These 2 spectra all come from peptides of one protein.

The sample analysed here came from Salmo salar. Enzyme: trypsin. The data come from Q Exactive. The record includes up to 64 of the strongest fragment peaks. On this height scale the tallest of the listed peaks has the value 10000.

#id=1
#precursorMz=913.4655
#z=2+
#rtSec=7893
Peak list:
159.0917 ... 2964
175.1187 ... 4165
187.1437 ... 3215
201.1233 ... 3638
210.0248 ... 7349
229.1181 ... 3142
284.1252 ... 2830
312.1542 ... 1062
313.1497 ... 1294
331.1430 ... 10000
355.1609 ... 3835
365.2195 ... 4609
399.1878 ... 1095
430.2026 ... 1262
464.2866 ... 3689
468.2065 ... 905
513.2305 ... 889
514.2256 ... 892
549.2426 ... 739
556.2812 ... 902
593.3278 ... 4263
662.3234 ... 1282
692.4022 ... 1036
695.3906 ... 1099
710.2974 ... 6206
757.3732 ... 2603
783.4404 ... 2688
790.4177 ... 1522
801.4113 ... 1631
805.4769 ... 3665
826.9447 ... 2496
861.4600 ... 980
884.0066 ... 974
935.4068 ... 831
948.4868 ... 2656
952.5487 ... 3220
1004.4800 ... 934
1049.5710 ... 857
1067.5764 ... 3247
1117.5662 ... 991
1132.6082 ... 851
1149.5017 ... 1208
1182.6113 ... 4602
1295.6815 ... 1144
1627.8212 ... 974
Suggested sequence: LTDNSLDN(deam)FLVEVFAK (prob. 0.98)
Identified fragments: 365.2195 [y3+]; 1182.6113 [y10+]; 593.3278 [y5+]; 464.2866 [y4+]; 805.4769 [y7+]; 201.1233 [y2-NH3+]; 1067.5764 [y9+]; 952.5487 [y8+]; 187.1437 [a2+]; 1295.6815 [y11+]; 312.1542 [b3-H2O+]; 692.4022 [y6+]; 513.2305 [b5-H2O+]; 1049.5710 [y9-H2O+]

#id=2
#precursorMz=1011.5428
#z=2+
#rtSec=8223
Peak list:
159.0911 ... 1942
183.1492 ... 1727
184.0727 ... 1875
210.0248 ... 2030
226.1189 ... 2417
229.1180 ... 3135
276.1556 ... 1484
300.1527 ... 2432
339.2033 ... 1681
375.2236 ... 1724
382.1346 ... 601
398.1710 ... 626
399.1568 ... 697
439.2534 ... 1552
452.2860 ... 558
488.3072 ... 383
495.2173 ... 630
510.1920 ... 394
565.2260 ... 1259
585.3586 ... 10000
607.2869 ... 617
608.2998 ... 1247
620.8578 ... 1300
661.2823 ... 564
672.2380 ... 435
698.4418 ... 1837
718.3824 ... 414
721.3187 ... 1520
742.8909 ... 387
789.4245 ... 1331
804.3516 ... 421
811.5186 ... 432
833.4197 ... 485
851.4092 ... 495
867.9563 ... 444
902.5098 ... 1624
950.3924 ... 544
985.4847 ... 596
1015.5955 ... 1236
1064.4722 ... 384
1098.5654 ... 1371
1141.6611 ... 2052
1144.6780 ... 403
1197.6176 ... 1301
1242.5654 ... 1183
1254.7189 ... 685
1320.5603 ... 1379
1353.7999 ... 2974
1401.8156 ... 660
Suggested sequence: LDAYGTFISNELLPLVEK (prob. 0.99)
Identified fragments: 585.3586 [y5+]; 229.1180 [b2+]; 300.1527 [b3+]; 1141.6611 [y10+]; 698.4418 [y6+]; 375.2236 [y3+]; 439.2534 [internal-PLVE]; 276.1556 [y2+]; 1254.7189 [y11+]; 1401.8156 [y12+]; 811.5186 [y7+]; 488.3072 [y4+]

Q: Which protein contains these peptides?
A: Inter-alpha-trypsin inhibitor heavy chain H3 (LOC106565822, A0A1S3LD30).

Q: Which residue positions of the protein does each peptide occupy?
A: LDAYGTFISNELLPLVEK (207-224), LTDNSLDNFLVEVFAK (517-532).

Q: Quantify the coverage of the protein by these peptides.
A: Of 909 residues, they cover 34 (4%).